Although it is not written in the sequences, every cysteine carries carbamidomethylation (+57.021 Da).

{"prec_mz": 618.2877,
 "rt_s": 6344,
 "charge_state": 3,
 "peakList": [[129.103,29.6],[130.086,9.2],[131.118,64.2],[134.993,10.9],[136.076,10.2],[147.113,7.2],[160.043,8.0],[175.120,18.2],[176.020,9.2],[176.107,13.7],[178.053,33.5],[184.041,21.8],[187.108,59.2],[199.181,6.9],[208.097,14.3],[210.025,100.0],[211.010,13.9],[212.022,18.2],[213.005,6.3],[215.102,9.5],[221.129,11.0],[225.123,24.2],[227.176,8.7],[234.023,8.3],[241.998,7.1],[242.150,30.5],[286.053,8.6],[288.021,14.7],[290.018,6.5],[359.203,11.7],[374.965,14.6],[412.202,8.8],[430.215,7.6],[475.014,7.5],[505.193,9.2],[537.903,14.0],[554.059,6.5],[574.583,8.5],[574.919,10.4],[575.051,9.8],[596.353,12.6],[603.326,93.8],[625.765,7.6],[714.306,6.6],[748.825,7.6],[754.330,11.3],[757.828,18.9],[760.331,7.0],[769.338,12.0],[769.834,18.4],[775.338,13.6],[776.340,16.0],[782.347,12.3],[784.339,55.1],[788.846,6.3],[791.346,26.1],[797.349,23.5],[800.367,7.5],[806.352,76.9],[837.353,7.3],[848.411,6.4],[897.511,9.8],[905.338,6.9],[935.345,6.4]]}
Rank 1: LQPSSSPETGLDPFPSR and a potassium ion in place of a proton (+37.956 Da), position not fixed by the fragments - 0.40
Precursor neutral mass: 1851.841 Da
Peak identities:
ion	m/z
y1	175.120
b2-NH3	225.123
b2	242.150
y3	359.203
y15 3+	537.903
y5	603.326
y13 2+	714.306
y14-H2O 2+	748.825
y14 2+	757.828
y15-H2O 2+	797.349
y15 2+	806.352

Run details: The sample comes from Mus musculus. Proteins were proteolysed with trypsin. Which instrument? Q Exactive Plus.